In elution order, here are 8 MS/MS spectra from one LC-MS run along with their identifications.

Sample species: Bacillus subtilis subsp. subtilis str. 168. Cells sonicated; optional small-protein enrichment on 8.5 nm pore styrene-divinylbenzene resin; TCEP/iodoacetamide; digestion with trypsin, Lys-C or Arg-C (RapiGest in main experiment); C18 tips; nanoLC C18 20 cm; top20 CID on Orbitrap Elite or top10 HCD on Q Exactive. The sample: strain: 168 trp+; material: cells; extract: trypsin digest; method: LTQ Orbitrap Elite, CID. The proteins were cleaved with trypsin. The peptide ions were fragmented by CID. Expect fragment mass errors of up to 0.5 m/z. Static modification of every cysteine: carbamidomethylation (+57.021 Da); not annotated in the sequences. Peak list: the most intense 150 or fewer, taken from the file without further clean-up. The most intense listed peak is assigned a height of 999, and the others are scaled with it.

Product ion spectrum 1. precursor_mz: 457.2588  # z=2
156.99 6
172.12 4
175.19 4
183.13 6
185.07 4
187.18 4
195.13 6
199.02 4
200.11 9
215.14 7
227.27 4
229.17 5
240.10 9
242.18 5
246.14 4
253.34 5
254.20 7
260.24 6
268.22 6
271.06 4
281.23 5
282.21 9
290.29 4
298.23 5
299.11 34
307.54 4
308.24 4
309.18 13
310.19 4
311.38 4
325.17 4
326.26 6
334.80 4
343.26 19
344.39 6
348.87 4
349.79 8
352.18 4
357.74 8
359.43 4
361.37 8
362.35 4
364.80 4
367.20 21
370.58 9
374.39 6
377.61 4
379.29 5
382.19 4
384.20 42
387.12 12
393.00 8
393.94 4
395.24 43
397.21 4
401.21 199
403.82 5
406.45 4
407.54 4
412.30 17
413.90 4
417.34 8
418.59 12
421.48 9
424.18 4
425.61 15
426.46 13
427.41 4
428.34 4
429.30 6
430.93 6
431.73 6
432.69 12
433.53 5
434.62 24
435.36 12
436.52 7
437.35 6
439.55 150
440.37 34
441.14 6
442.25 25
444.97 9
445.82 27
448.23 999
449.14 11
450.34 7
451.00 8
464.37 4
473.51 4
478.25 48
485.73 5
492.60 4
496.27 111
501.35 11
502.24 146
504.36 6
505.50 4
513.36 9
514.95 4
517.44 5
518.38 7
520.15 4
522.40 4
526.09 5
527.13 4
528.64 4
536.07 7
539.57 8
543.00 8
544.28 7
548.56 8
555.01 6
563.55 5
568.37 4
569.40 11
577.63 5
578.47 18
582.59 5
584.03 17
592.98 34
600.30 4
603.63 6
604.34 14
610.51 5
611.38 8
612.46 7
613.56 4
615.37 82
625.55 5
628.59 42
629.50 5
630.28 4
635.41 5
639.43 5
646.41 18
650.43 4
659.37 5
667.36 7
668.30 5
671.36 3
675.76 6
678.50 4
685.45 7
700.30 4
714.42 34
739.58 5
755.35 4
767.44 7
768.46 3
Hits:
1. QAVLTPER (confidence 0.99)
What each peak is: b3 at 299.11 | b4-NH3 at 395.24 | y3 at 401.21 | precursor-H2O++ at 448.23 | b5-NH3 at 496.27 | y4 at 502.24 | y5 at 615.37 | y6 at 714.42

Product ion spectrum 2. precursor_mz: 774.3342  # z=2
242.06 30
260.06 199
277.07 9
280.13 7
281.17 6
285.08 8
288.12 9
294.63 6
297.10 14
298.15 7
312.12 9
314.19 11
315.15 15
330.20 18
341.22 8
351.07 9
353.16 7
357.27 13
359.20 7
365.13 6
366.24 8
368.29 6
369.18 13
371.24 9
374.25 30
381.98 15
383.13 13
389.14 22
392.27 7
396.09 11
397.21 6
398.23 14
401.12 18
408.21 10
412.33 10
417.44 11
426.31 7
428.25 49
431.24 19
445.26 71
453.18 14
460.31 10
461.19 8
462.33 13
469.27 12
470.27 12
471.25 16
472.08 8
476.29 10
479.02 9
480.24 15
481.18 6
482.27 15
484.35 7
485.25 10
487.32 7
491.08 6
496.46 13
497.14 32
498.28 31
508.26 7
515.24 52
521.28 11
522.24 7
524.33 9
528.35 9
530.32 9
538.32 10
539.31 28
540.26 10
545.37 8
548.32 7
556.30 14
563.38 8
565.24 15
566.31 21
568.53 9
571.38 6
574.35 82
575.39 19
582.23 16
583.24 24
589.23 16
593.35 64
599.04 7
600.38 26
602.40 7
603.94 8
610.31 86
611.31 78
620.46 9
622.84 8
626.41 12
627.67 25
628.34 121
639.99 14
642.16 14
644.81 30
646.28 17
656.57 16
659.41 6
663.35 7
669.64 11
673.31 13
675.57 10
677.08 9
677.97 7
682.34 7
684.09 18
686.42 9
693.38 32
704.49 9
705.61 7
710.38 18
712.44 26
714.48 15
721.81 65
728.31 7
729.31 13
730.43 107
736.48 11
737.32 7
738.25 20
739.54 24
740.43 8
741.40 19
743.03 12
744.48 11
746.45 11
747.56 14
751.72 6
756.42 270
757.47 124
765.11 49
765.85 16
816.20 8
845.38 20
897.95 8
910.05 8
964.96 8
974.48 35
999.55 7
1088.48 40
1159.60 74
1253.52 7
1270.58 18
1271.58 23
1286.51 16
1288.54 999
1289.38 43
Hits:
1. YLHTSQDENAEPGS (confidence 0.99)
What each peak is: y3-H2O at 242.06 | y3 at 260.06 | y4 at 389.14 | b4-H2O at 497.14 | b4 at 515.24 | y6 or a5 at 574.35 | b11++ at 644.81 | b6-H2O at 712.44 | b13++ at 721.81 | b6 at 730.43 | b8 at 974.48 | b9 at 1088.48 | b10 at 1159.60 | b11 at 1288.54 | b11 iso1 at 1289.38

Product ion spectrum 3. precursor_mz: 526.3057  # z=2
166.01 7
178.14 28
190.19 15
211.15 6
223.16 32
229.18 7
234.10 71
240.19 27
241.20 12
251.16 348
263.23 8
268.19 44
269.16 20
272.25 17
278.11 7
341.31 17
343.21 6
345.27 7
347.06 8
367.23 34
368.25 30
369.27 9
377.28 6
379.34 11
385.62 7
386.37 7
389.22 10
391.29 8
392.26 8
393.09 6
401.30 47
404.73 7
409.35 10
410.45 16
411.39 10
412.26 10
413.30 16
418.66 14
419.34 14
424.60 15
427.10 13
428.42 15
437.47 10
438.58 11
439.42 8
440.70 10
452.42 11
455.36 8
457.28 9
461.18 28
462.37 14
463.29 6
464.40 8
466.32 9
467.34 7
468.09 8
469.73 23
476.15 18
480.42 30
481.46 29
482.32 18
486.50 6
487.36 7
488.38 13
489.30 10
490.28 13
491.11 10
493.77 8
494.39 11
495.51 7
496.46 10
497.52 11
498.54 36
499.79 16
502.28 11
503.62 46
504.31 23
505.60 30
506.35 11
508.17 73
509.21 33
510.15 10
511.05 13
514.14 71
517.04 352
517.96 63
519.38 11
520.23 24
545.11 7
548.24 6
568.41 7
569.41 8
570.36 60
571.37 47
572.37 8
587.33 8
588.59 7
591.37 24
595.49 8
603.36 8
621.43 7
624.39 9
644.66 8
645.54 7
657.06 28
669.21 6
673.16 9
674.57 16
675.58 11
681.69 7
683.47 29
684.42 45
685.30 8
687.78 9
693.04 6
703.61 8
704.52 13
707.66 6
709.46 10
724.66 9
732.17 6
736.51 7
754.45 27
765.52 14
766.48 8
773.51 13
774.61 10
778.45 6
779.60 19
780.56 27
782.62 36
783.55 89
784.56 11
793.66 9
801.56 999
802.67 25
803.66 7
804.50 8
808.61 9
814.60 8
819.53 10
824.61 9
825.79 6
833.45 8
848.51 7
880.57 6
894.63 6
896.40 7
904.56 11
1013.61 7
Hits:
1. LHPIYGVPR (confidence 0.99)
What each peak is: a2 at 223.16 | b2 at 251.16 | y7++ at 401.30 | b4 at 461.18 | y8++ at 469.73 | precursor-H2O++ at 517.04 | y5 at 591.37 | b7 at 780.56 | y7-H2O at 783.55 | y7-H2O iso1 at 784.56 | y7 at 801.56 | y7 iso1 at 802.67

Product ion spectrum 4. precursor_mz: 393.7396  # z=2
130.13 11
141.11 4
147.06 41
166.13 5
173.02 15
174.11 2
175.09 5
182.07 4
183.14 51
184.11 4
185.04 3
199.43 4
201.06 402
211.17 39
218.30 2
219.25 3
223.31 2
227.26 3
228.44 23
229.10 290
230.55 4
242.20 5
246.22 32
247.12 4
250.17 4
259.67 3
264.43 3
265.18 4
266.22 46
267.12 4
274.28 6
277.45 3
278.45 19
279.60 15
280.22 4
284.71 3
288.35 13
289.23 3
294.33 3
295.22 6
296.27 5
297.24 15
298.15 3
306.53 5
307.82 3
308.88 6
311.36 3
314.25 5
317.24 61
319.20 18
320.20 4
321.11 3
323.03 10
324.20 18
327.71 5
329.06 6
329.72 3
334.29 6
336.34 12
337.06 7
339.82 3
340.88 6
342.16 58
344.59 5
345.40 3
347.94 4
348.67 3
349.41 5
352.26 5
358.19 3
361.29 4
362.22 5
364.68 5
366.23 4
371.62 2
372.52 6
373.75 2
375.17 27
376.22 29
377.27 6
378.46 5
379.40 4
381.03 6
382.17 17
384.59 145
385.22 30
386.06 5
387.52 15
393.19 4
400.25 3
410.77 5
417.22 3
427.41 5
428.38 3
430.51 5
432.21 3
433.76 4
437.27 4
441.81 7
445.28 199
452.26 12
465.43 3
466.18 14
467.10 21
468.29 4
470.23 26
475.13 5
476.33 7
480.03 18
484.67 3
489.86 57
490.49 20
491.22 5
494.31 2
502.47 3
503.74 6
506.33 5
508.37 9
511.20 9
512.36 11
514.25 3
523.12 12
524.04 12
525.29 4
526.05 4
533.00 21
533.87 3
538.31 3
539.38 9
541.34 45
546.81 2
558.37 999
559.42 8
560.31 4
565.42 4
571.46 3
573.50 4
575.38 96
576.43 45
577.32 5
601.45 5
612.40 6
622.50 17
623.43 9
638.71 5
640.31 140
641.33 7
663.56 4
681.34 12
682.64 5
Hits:
1. DLLQAVK (confidence 0.99)
What each peak is: y1 at 147.06 | a2 at 201.06 | b2-H2O at 211.17 | b2 at 229.10 | y2 at 246.22 | y3 at 317.24 | b3 at 342.16 | precursor-H2O++ at 384.59 | y4 at 445.28 | b4 at 470.23 | y5 at 558.37 | y5 iso1 at 559.42 | b6 at 640.31 | b6 iso1 at 641.33

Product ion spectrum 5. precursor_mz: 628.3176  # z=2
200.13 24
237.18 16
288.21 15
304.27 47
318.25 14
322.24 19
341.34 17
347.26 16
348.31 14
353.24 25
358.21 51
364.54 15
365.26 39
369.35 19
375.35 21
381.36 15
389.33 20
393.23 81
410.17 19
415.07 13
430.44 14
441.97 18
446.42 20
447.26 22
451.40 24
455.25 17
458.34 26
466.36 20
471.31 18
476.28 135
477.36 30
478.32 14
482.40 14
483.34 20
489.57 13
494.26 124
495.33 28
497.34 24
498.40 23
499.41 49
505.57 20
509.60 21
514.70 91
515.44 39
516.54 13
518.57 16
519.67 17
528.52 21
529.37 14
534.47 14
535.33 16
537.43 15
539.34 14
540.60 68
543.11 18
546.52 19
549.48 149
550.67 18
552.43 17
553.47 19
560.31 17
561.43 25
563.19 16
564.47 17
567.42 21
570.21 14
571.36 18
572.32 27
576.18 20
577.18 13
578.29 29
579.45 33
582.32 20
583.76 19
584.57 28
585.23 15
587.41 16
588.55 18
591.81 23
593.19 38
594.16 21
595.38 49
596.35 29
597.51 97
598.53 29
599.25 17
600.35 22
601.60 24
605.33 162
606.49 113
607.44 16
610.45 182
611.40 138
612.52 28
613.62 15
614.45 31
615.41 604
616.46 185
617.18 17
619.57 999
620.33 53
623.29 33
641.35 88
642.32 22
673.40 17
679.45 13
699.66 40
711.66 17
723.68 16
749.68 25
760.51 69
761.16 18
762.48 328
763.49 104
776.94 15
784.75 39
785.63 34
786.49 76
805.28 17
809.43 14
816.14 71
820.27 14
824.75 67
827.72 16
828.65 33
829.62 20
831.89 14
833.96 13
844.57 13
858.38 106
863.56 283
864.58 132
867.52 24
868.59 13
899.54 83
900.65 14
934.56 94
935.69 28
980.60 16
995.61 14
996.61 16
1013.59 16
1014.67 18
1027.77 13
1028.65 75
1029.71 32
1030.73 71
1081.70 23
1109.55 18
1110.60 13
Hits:
1. GTYATFPETIR (confidence 0.99)
What each peak is: b3-H2O at 304.27 | a4 at 365.26 | b4 at 393.23 | b5-H2O at 476.28 | b5-H2O iso1 at 477.36 | b5 at 494.26 | b5 iso1 at 495.33 | y9++ at 549.48 | y5 at 615.41 | y5 iso1 at 616.46 | precursor-H2O++ at 619.57 | b6-H2O at 623.29 | b6 at 641.35 | b6 iso1 at 642.32 | y6 at 762.48 | y6 iso1 at 763.49 | y7 at 863.56 | y7 iso1 at 864.58 | b8 at 867.52 | b8 iso1 at 868.59 | y8 at 934.56 | y8 iso1 at 935.69 | b10 at 1081.70

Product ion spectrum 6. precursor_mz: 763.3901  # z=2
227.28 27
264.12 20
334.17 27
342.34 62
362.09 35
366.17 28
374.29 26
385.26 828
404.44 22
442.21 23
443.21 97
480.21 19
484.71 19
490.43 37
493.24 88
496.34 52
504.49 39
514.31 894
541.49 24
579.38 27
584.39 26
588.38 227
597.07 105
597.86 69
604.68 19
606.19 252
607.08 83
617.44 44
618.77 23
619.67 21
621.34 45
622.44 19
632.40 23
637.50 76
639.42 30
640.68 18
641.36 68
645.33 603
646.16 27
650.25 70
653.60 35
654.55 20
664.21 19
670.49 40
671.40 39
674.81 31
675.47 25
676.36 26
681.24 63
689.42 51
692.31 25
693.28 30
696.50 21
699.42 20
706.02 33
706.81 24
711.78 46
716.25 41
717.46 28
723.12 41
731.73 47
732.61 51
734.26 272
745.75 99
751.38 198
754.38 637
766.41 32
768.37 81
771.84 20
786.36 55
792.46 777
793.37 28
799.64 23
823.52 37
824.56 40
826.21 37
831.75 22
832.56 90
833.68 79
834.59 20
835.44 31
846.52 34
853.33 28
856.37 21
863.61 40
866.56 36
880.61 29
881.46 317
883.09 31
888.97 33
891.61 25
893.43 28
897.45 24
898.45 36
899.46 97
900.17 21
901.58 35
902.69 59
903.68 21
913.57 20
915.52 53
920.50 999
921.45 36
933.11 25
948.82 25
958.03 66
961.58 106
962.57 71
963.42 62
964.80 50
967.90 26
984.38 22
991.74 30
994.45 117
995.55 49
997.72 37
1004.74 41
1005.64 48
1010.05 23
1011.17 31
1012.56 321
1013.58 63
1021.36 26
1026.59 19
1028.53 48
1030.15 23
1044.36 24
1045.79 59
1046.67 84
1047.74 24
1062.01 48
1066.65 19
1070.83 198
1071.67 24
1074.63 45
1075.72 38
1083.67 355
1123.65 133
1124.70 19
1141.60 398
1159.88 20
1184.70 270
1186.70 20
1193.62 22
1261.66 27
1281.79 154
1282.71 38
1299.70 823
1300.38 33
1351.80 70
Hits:
1. LIDTYQFMEPLR (confidence 0.99)
What each peak is: b2 at 227.28 | b3 at 342.34 | y3 at 385.26 | b4 at 443.21 | y4-H2O at 496.34 | y4 at 514.31 | b5-H2O at 588.38 | b5 at 606.19 | b5 iso1 at 607.08 | y5 at 645.33 | y5 iso1 at 646.16 | b6 at 734.26 | precursor-H2O++ at 754.38 | y6 at 792.46 | y6 iso1 at 793.37 | b7 at 881.46 | y7 at 920.50 | y7 iso1 at 921.45 | b8-H2O at 994.45 | b8 at 1012.56 | b8 iso1 at 1013.58 | y8 at 1083.67 | b9-H2O at 1123.65 | b9-H2O iso1 at 1124.70 | b9 at 1141.60 | y9 at 1184.70 | y10 at 1299.70 | b11 at 1351.80

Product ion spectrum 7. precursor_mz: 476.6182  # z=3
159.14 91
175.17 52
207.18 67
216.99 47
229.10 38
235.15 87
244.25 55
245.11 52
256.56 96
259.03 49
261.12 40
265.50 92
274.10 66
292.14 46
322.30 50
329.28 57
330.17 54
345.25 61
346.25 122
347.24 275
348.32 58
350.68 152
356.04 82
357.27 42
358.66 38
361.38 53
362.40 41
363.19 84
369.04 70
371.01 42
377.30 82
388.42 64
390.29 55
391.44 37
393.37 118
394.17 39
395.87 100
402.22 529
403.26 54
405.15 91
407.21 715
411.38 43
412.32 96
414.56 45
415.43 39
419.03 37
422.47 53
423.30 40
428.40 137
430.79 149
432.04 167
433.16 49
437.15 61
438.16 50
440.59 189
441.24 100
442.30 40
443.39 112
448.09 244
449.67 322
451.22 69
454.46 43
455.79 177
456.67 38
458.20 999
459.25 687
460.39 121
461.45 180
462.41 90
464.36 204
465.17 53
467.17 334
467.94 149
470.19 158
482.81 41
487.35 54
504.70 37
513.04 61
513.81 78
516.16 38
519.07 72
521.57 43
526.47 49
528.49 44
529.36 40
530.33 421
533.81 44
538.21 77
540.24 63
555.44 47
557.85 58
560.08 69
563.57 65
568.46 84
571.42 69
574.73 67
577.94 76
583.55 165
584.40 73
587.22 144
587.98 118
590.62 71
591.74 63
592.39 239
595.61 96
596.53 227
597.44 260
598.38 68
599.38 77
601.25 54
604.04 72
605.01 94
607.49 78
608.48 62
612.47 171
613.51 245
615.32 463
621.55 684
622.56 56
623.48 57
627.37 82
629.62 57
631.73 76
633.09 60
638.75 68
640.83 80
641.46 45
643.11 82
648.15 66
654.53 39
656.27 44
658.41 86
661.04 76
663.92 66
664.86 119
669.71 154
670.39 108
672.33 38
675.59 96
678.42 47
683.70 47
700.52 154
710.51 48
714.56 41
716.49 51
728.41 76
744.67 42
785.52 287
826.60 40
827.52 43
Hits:
1. MLTIGVLGLQGAVR (confidence 0.99)
What each peak is: y1 at 175.17 | y3 at 345.25 | b3 at 346.25 | y7++ at 350.68 | b8++ at 393.37 | y4 at 402.22 | y4 iso1 at 403.26 | y8++ at 407.21 | b9++ at 449.67 | y5 at 530.33 | y12++ at 592.39 | b6 at 615.32 | b13++ at 627.37 | b7 at 728.41 | b8 at 785.52

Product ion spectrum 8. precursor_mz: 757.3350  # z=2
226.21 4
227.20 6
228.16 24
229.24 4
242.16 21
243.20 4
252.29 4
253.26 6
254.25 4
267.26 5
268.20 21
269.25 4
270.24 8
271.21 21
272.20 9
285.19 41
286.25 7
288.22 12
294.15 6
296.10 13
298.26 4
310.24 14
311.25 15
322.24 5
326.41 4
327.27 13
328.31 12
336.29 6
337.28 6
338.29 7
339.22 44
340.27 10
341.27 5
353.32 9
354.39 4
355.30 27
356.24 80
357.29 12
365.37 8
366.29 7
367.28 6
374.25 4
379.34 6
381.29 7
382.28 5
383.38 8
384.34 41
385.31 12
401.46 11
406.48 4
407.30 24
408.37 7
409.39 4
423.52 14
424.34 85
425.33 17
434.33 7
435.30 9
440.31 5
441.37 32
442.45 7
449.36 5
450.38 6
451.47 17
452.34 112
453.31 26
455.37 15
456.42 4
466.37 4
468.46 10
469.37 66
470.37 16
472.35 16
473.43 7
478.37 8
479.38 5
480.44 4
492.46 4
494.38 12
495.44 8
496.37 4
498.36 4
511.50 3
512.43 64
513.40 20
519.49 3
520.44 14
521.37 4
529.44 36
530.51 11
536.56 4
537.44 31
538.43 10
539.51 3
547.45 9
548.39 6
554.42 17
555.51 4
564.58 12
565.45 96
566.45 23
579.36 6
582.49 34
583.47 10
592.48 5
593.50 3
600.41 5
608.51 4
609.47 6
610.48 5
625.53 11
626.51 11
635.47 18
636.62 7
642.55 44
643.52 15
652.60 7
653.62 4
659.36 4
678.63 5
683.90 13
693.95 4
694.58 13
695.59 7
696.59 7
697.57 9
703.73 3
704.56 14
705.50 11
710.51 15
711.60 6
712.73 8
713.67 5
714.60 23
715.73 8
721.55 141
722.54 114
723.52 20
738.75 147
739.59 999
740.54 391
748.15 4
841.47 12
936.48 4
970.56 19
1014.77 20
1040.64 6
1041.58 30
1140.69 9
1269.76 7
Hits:
1. FPEVAEMMCMIR (confidence 0.90)
What each peak is: y2-NH3 at 271.21 | b3-H2O at 356.24 | b3-H2O iso1 at 357.29 | y8 at 1041.58